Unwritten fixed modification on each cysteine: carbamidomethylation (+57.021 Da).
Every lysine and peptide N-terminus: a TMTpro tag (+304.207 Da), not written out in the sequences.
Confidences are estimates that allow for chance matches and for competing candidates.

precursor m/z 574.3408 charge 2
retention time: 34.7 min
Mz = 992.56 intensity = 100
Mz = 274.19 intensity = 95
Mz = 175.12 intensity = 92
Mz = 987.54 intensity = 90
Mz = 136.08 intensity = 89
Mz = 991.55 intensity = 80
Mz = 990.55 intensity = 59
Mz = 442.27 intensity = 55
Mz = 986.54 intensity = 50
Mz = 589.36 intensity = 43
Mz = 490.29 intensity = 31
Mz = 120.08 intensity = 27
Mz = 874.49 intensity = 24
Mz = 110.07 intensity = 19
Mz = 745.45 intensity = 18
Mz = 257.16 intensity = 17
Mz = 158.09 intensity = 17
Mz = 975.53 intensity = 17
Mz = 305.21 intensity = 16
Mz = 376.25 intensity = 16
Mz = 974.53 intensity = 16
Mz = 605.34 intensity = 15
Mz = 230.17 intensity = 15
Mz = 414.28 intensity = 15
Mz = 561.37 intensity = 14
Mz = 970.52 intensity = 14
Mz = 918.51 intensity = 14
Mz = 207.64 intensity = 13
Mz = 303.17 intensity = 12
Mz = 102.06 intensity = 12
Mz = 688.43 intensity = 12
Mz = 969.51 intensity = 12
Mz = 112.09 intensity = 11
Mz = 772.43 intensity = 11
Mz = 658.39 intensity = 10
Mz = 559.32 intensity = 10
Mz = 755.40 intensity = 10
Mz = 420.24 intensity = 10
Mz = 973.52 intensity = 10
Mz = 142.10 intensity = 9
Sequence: ANVVGEVR (prob. 99%)
Theoretical neutral mass: 1146.6682 Da
Cleavages seen: 7 of 7
Protein match: Protein transport protein Sec16A (SEC16A, O15027)
Protein positions: 629-636
Observed mass: 1146.667 Da
Order not shown by the fragments: none
Explained peaks: 274.19 is y2+, 175.12 is y1+, 589.36 is b3+, 490.29 is b2+, 874.49 is b6+, 745.45 is b5+, 257.16 is y2-NH3+, 158.09 is y1-NH3+, 305.21 is tag ion, 376.25 is b1+, 561.37 is a3+, 102.06 is Imm-E, 688.43 is b4+, 112.09 is Imm-R-NH3, 772.43 is y7+, 658.39 is y6+, 559.32 is y5+, 755.40 is y7-NH3+

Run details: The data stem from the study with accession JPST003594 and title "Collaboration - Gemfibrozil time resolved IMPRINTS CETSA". Source organism: Homo sapiens. Sample conditions: strain: PC3; fraction: 5. Enzymatic digestion was performed using trypsin. The fragmentation method was HCD, and the measurements were made on Q Exactive.